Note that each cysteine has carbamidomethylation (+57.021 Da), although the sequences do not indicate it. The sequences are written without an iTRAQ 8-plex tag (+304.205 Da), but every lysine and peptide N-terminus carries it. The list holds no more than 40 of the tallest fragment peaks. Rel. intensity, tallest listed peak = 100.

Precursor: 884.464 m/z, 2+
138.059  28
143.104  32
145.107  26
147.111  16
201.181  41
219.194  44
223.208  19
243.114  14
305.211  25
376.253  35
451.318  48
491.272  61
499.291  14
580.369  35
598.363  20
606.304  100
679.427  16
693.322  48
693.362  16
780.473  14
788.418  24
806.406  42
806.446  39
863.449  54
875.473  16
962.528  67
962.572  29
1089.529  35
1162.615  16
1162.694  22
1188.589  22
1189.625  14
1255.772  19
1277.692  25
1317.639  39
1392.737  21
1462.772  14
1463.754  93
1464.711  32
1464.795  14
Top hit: ADDSIGPEVEK
Estimated confidence: secure, 99%
Modifications: only the fixed ones
Elemental formula: C62[13C]14H126N18[15N]2O27
Theoretical neutral mass: 1766.9512 Da
Intensity explained: 57%
Bonds covered: 9 of 10
Measured neutral mass: 1766.913 Da
Order taken from the database: P7-E8
Peak annotations: 305.211: whole tag; 376.253: b(1); 451.318: y(1); 491.272: b(2); 580.369: y(2); 606.304: b(3); 679.427: y(3); 693.322: b(4); 788.418: b(5)-H2O; 806.406: b(5); 863.449: b(6); 875.473: precursor-H2O^2+; 962.528: y(6); 1089.529: b(8); 1162.694: y(8); 1188.589: b(9); 1277.692: y(9); 1317.639: b(10); 1392.737: y(10)

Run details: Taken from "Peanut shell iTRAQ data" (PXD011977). The sample comes from Arachis hypogaea. The sample: run type: fraction series; material: shell; extract: high-pH reversed-phase peptide fraction; itraq channels: mixed treatment conditions. The peptides result from digestion with trypsin. The data come from TripleTOF 5600.